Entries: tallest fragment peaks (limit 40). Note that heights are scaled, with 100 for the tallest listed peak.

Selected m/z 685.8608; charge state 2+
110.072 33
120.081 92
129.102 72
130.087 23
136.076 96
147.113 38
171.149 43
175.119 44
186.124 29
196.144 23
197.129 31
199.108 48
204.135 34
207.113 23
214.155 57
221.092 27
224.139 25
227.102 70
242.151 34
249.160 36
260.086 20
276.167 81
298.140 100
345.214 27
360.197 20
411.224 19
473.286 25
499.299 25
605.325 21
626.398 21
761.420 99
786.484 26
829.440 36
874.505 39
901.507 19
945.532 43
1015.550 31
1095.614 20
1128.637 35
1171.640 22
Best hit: FGEYLYVPVQR
Estimated probability: 90%
Modifications: none
Elemental formula: C66H95N15O17
Theoretical neutral mass: 1369.7030 Da
Mass error: +2.9 ppm
Explained intensity: 24%
Protein match: DUF3105 domain-containing protein (CELE_Y41C4A.8, Q9XWU5)
Assignments: immonium F (120.08), immonium Y (136.08), y1 (175.12), y4 (499.30), y6 (761.42), y7 (874.51)

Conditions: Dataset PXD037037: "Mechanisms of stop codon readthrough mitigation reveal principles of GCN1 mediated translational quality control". The study covers Caenorhabditis elegans and Homo sapiens. The proteins were cleaved with trypsin. The fragmentation method was HCD, and the measurements were made on Q Exactive HF.